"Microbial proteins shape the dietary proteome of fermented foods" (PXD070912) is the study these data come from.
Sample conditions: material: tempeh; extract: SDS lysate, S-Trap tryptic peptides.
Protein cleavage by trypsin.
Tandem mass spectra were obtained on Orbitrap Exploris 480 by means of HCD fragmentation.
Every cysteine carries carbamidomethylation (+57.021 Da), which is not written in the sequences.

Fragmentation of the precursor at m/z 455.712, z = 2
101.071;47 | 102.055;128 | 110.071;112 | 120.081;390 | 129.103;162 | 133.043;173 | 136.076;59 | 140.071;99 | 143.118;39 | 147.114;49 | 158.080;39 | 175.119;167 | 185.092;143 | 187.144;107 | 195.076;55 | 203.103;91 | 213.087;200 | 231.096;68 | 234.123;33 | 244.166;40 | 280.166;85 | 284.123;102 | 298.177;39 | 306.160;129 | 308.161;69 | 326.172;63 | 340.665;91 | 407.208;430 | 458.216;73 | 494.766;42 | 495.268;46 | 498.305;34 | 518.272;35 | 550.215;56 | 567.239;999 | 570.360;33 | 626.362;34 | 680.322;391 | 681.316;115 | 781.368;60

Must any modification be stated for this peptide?
Nope.

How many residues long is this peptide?
7 residues long.

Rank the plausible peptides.
#1 ETICTMR, probability 99%

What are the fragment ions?
a1: 102.06
imm(C(cam)): 133.04
y1: 175.12
a2: 203.10
b2-H2O: 213.09
b2: 231.10
y4^2+: 284.12
y2: 306.16
b3-H2O: 326.17
y5^2+: 340.67
y3: 407.21
y4-NH3: 550.22
y4: 567.24
y5: 680.32
y6: 781.37

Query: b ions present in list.
b2.

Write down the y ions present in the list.
y1, y2, y3, y4, y5 and y6.

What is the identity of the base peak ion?
That's y4 at m/z 567.239, in other words the last 4 residues (CTMR), charge 1+.

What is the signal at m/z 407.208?
m/z 407.208 is assigned as y3, that is, the last 3 residues (TMR), charge 1+.